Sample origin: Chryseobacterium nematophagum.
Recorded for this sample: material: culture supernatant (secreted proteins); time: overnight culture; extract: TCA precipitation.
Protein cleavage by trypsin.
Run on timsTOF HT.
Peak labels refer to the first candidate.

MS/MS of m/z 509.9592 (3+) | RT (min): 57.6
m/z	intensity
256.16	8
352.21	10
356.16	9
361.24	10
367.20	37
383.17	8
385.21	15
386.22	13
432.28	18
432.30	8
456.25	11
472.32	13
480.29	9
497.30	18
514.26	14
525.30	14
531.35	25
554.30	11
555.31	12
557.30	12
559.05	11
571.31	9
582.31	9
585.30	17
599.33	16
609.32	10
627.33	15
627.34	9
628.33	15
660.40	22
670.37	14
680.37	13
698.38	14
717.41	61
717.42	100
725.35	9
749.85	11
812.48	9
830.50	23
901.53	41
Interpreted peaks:
y3: 361.24
b4-H2O: 367.20
b4: 385.21
y4: 432.28
b5-H2O: 480.29
y5: 531.35
y12-NH3++: 599.33
b6-H2O: 609.32
b6: 627.34
y6: 660.40
b7-H2O: 680.37
b7: 698.38
y7: 717.42
y8-H2O: 812.48
y8: 830.50
y9: 901.53
What it could be:
* EALALEALGEVATIK (prob. 0.99)
Modifications: none | Molecular formula: C68H118N16O23 | Calculated monoisotopic mass: 1526.8556 Da | Precursor mass error: +0.1 ppm | Matched intensity: 53% | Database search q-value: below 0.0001 | Precursor neutral mass: 1526.856 Da | Stretches of unproven order: E1-A4, L5-E6, T13-K15